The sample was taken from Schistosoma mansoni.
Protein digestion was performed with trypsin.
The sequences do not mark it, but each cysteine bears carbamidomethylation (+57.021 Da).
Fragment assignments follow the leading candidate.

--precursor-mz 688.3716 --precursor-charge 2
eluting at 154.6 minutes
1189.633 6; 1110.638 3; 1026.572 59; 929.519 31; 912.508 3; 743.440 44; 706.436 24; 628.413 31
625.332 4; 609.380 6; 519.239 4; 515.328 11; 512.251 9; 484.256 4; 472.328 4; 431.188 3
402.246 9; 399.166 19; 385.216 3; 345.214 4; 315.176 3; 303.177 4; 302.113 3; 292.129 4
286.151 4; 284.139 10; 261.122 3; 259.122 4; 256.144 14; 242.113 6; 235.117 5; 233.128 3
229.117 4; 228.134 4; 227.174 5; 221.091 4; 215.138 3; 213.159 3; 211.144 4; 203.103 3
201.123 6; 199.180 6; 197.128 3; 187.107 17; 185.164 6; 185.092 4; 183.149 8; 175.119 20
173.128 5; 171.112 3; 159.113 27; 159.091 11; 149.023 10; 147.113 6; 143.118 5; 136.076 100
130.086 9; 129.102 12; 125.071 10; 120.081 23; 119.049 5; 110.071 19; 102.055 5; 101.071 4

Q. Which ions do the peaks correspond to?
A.
m/z 175.12: y1
m/z 303.18: y2
m/z 402.25: y3
m/z 515.33: y4
m/z 628.41: y5
m/z 743.44: y6
m/z 929.52: y7
m/z 1026.57: y8
m/z 1189.63: y9
m/z 187.11: b2
m/z 286.15: y2-NH3
m/z 385.22: y3-NH3
m/z 159.11: a2
m/z 185.16: int. IV-CO
m/z 199.18: int. LI-CO
m/z 201.12: int. DL-CO
m/z 213.16: int. IV
m/z 227.17: int. LI
m/z 228.13: int. VQ
m/z 229.12: int. DL
m/z 233.13: int. YP-CO
m/z 256.14: int. PW-CO
m/z 261.12: int. YP
m/z 284.14: int. PW
m/z 302.11: int. WD
m/z 399.17: int. PWD
m/z 512.25: int. PWDL
m/z 625.33: int. PWDLI
m/z 101.07: imm Q
m/z 136.08: imm Y
m/z 159.09: imm W

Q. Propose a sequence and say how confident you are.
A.
1. SVYPWDLIVQR [99%]

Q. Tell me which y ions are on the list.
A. y1, y2, y3, y4, y5, y6, y7, y8 and y9.

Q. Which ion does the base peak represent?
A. m/z: 136.076 | Ion: imm Y | Description: the immonium ion of tyrosine

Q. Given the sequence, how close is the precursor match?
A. Expected m/z 688.3721; deviation -0.7 ppm.

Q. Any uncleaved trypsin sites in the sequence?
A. Count: 0.